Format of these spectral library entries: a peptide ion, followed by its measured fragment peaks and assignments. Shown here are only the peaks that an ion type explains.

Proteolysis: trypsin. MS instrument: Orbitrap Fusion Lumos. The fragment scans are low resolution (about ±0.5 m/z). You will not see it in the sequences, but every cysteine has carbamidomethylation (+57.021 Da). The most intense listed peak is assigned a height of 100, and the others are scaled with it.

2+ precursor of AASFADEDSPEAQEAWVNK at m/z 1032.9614
230.20 9 b3
261.19 20 y2
359.19 13 b4-H2O
360.21 25 y3
377.24 10 b4
546.40 32 y4
617.42 26 y5
746.45 21 y6
807.40 7 b8
857.47 10 y7-NH3
874.51 18 y7
894.41 10 b9
945.53 22 y8
1074.55 10 y9
1154.64 10 y10-NH3
1171.65 100 y10
1240.62 10 y11-H2O
1258.66 54 y11
1356.64 9 y12-NH3
1373.66 45 y12
1484.70 11 y13-H2O
1502.74 29 y13
1599.79 8 y14-H2O
1617.78 47 y14
1688.80 31 y15
Estimated probability: 99%

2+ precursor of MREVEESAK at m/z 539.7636
218.20 12 y2
271.17 4 b2-NH3
305.28 17 y3
434.27 13 y4
474.47 4 y8²⁺
499.32 4 b4-NH3
516.32 9 b4
531.01 51 prec-H2O²⁺
563.27 4 y5
617.32 5 a5
645.34 31 b5
662.39 5 y6
746.47 8 a6
774.37 50 b6
791.44 14 y7
833.44 9 a7
843.41 21 b7-H2O
861.43 51 b7
904.44 46 a8
914.47 7 b8-H2O
932.48 100 b8
Estimated probability: 99%

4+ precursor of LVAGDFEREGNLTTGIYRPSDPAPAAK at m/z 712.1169
185.26 53 a2
213.28 27 b2
386.36 32 y4
554.45 73 y6
722.72 23 y14²⁺
773.28 21 y15²⁺
854.95 100 y24³⁺
911.80 76 y26³⁺
991.59 14 y10-H2O
1089.34 54 b20²⁺
1244.35 40 y23-H2O²⁺
Estimated probability: 99%

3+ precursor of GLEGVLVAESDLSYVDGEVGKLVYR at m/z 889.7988
428.29 22 a5
569.43 21 b6
735.51 30 y6
799.58 26 y14²⁺
834.45 27 y7
1000.79 95 y18²⁺
1020.67 67 y9
1049.91 30 y19²⁺
1106.82 49 y20²⁺
1135.66 100 y10
1175.72 21 y22-H2O²⁺
1184.68 26 y22²⁺
1234.73 79 y11
1397.76 50 y12
1484.79 69 y13
Estimated probability: 99%

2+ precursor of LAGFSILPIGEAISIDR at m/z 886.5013
175.17 2 y1
242.22 2 b3
361.28 3 a4
458.29 5 b5-H2O
476.32 3 b5
490.36 2 y4
535.93 2 y10²⁺
561.40 4 a6
571.38 3 b6-H2O
589.38 4 b6
603.49 1 y5
657.42 2 y6-NH3
860.53 7 y8
973.60 3 y9
1052.62 5 y10-H2O
1070.65 100 y10
1165.74 1 y11-H2O
1183.69 34 y11
1296.77 10 y12
1383.83 16 y13
1587.88 3 y15
Estimated probability: 99%

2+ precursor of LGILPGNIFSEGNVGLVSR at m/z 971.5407
284.26 10 b3
369.33 3 a4
397.30 2 b4
474.33 2 y4
531.37 4 y5
630.49 2 y6
648.45 3 b7-NH3
665.47 2 b7
744.50 2 y7
773.69 20 y15²⁺
778.57 2 b8
801.55 10 y8
830.24 8 y16²⁺
930.58 7 y9
999.61 2 y10-H2O
1017.60 22 y10
1146.69 2 y11-H2O
1164.65 42 y11
1277.75 11 y12
1391.80 6 y13
1448.79 12 y14
1527.84 5 y15-H2O
1545.83 100 y15
1658.91 3 y16
Estimated probability: 99%